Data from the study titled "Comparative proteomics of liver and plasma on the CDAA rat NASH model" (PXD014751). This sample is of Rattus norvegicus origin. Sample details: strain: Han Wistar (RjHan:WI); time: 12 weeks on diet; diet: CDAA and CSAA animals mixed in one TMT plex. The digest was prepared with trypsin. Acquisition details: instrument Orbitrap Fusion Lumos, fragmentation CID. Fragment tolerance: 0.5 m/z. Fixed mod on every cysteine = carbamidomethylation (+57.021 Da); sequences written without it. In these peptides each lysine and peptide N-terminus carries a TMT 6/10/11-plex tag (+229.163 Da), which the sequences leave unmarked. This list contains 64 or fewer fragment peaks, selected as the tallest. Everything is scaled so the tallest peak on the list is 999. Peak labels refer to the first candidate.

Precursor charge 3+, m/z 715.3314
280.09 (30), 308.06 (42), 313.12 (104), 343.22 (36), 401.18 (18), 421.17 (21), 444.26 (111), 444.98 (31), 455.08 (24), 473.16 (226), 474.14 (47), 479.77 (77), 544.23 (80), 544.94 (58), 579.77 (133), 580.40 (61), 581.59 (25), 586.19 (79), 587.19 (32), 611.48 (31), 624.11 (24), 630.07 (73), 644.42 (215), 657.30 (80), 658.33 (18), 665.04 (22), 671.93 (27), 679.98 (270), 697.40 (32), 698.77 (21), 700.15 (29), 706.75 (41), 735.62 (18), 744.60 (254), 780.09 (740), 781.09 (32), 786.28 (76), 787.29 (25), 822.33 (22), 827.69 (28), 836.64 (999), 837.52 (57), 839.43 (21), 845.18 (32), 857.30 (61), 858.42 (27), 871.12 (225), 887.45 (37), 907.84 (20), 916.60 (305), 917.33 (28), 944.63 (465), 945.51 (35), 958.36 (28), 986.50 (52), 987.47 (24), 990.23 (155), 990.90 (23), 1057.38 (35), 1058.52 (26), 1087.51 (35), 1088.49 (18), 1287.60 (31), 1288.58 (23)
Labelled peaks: y2 = 313.12; y3 = 473.16; y4 = 586.19; y5 = 657.30; y6 = 786.28; y7 = 857.30; y8 = 986.50; y9 = 1057.38; b1 = 343.22; b2 = 444.26; b6 = 887.45; b7 = 958.36; b8 = 1087.51; b8^2+ = 544.23; b9^2+ = 579.77; b10 = 1287.60; b10^2+ = 644.42; b11^2+ = 679.98; b12^2+ = 744.60; b13^2+ = 780.09; b14^2+ = 836.64; b15^2+ = 916.60; b16^2+ = 990.23; y7-18 = 839.43; y3 iso1 = 474.14; y4 iso1 = 587.19; y5 iso1 = 658.33; y6 iso1 = 787.29; y7 iso1 = 858.42; y8 iso1 = 987.47; y9 iso1 = 1058.52; b8 iso1 = 1088.49; b10 iso1 = 1288.58
Best hit: LTPGCEAEAEAEAICFF (good, 90%)
Modifications: only the fixed ones
Elemental formula: C91[13C]4H143N20[15N]O31S2
Calculated mass: 2142.9805 Da
Intensity explained: 72%
Backbone bonds with an ion: 13 of 16
Taxon: Rattus norvegicus
Termini: one end was not made by the enzyme
Order taken from the database: P3-E6